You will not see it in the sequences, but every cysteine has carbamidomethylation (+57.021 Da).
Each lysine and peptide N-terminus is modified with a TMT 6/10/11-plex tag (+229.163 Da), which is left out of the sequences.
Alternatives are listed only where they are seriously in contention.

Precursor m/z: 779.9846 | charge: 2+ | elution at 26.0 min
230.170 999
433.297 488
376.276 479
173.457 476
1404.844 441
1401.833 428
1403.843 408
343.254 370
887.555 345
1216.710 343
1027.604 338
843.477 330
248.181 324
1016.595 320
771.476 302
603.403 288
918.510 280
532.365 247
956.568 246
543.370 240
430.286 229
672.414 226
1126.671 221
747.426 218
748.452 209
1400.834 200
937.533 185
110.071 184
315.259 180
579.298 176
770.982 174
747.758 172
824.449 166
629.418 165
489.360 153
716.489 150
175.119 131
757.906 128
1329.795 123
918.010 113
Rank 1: LSIEGNIAVGK (99%)
Modifications: only the fixed ones | Calculated mass: 1557.9496 Da | Precursor error: +3.2 ppm | Intensity explained: 58% | Backbone bonds with an ion: 9 of 10 | From protein: Deoxyguanosine kinase, mitochondrial (DGUOK, Q16854) | Residues: 41-51 | Residues whose order the peaks leave open: G5-N6
Marked peaks:
mz,ion
230.170,intact tag
433.297,y2+
376.276,y1+
343.254,b1+
887.555,y7+
1216.710,y10+
1027.604,b8+
843.477,b6+
1016.595,y8+
771.476,precursor-NH3++
603.403,y4+
532.365,y3+
956.568,b7+
543.370,b3+
430.286,b2+
672.414,b4+
1126.671,b9+
315.259,a1+
770.982,precursor-H2O++
716.489,y5+

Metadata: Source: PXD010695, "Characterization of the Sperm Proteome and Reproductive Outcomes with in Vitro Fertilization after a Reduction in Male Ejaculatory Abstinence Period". Organism(s): Homo sapiens. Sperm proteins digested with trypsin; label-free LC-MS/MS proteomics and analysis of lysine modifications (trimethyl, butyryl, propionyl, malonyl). The sample: material: sperm from semen; clinical group: normal. The peptides result from digestion with trypsin. Acquired on Orbitrap Fusion with HCD.